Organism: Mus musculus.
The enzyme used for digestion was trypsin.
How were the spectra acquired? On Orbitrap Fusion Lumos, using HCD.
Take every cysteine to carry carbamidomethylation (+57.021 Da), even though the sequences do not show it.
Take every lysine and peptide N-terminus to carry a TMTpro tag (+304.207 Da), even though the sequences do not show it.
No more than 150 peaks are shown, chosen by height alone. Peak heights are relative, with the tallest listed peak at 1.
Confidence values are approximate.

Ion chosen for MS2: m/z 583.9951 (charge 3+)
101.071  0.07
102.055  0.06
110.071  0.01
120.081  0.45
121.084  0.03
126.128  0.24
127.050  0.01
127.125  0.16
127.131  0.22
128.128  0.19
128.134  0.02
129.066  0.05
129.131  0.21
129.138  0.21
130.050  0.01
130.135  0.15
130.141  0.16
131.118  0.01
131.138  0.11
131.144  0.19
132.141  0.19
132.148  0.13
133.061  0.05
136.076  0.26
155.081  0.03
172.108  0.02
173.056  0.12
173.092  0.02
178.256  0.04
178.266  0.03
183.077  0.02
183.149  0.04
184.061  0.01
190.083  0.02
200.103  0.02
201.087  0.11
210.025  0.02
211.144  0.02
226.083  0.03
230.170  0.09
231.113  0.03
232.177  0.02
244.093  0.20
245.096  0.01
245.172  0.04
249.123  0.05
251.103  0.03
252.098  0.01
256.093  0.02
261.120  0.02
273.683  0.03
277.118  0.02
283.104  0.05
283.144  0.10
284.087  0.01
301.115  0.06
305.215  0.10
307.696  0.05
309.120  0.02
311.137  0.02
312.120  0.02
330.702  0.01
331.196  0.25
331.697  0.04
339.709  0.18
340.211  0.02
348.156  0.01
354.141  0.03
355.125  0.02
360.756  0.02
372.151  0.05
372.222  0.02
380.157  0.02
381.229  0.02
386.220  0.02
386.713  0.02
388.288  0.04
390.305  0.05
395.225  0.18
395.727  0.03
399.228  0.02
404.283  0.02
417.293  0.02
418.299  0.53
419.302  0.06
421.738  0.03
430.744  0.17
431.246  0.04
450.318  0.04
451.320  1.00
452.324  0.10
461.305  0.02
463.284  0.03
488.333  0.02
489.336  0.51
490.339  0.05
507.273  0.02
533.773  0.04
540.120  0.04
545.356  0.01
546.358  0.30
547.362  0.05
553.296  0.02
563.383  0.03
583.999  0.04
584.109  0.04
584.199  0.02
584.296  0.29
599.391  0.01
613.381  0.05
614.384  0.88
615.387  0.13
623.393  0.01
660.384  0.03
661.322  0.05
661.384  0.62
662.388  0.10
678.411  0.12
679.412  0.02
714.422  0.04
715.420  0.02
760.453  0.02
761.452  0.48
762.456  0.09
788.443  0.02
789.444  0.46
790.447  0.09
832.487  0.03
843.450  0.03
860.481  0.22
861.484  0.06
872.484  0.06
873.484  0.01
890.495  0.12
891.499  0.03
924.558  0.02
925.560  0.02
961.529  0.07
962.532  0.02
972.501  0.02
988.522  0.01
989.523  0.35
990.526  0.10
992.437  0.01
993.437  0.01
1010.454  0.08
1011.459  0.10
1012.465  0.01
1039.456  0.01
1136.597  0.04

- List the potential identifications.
  - LAGDQAEFYK	0.99

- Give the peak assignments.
  451.320 -> y1 +K | 614.384 -> y2 +Y | 307.696 -> y2^2 | 761.452 -> y3 +F | 381.229 -> y3^2 | 890.495 -> y4 +E | 961.529 -> y5 +A | 418.299 -> b1 +L | 489.336 -> b2 +A | 546.358 -> b3 +G | 661.384 -> b4 +D | 789.444 -> b5 +Q | 860.481 -> b6 +A | 989.523 -> b7 +E | 1136.597 -> b8 +F | 872.484 -> y4-H2O | 843.450 -> b6-NH3 | 972.501 -> b7-NH3 | 390.305 -> a1 | 832.487 -> a6 | 583.999 -> parent^3 | 129.066 -> int AG | 172.108 -> int QA-CO | 173.056 -> int GD | 173.092 -> int AE-CO | 183.077 -> int AE-H2O | 200.103 -> int QA | 201.087 -> int AE | 244.093 -> int DQ | 249.123 -> int EF-CO | 277.118 -> int EF | 283.144 -> int FY-CO | 301.115 -> int GDQ | 311.137 -> int FY | 348.156 -> int AEF | 372.151 -> int AGDQ | 101.071 -> immonium Q | 102.055 -> immonium E | 120.081 -> immonium F | 136.076 -> immonium Y | 305.215 -> cleaved tag | 126.128 -> tag reporter | 127.125 -> tag reporter | 127.131 -> tag reporter | 128.128 -> tag reporter | 128.134 -> tag reporter | 129.131 -> tag reporter | 129.138 -> tag reporter | 130.135 -> tag reporter | 130.141 -> tag reporter | 131.138 -> tag reporter | 131.144 -> tag reporter | 132.141 -> tag reporter | 132.148 -> tag reporter | 121.084 -> immonium F isotope | 245.096 -> int DQ isotope | 419.302 -> b1 isotope | 452.324 -> y1 isotope | 490.339 -> b2 isotope | 547.362 -> b3 isotope | 615.387 -> y2 isotope | 662.388 -> b4 isotope | 762.456 -> y3 isotope | 790.447 -> b5 isotope | 861.484 -> b6 isotope | 873.484 -> y4-H2O isotope | 891.499 -> y4 isotope | 962.532 -> y5 isotope | 990.526 -> b7 isotope

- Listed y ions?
  y1, y2, y3, y4 and y5.

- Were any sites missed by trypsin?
  Zero missed sites.